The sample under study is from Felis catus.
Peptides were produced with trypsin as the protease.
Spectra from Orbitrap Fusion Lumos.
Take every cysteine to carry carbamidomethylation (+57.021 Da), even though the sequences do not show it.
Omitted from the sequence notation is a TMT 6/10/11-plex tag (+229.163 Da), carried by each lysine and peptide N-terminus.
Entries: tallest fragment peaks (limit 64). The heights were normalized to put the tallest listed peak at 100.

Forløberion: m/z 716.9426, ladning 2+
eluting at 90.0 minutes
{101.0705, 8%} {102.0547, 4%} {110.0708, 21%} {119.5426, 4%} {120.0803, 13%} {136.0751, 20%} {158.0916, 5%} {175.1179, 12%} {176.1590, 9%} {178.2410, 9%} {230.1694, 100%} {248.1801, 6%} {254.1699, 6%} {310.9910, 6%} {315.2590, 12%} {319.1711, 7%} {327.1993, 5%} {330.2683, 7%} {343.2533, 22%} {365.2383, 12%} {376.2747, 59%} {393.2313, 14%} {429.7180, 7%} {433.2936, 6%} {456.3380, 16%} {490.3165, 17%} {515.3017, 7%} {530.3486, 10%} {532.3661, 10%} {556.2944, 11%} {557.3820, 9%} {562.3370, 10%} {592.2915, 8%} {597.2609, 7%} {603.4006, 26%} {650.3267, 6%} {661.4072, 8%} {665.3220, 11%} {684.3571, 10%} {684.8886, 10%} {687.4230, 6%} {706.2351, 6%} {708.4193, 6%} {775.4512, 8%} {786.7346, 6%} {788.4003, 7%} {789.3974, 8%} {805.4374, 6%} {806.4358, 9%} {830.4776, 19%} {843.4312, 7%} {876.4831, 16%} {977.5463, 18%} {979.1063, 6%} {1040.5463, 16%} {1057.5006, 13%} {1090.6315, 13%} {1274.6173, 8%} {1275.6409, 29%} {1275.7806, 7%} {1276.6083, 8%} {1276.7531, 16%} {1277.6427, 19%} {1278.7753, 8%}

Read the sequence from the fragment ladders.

Charge 2+ and m/z 716.9426 put the neutral mass of the precursor at 1431.871 Da.

y series read C-terminus first; origin at water plus a proton (19.018):
y1 376.2747: +357.2569 = K(+229.16)
y2 490.3165: +114.0418 = N
y3 603.4006: +113.0841 = L/I
y5 775.4512: +172.0506 = tentatively D + G, order unknown
y6 876.4831: +101.0319 = T
y7 977.5463: +101.0632 = T
y8 1090.6315: +113.0852 = L/I
Final y -> MH+: 342.25 = L/I with the terminal +229.16

Series: b; read from: N-terminus; start: a proton (1.007):
b1 343.2533: +342.2460 = L/I with the terminal +229.16
b2 456.3380: +113.0847 = L/I
b3 557.3820: +101.0440 = T
b? 830.4776: +273.0956 = tentatively C(+57.02) + L/I, or S + W, order unknown
The gap from the last b ion to the whole peptide (MH+, less water) is 584.39, which corresponds to a gap (residues unknown)

Putting the steps together: LLTT{172.0506}LNK. This is not a full sequence. Each L may be isoleucine.

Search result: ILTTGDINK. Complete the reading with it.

172.0506 Da is GD, whose residues add up to 172.048.
Calculated mass 1431.870 Da; observed 1431.871 Da.

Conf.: 99%
Peak labels: 230.17 is tag ion | 315.26 is a1 | 343.25 is b1 | 376.27 is y1 | 456.34 is b2 | 490.32 is y2 | 557.38 is b3 | 603.40 is y3 | 708.42 is precursor-NH3^2+ | 775.45 is y5 | 830.48 is b6 | 876.48 is y6 | 977.55 is y7 | 1090.63 is y8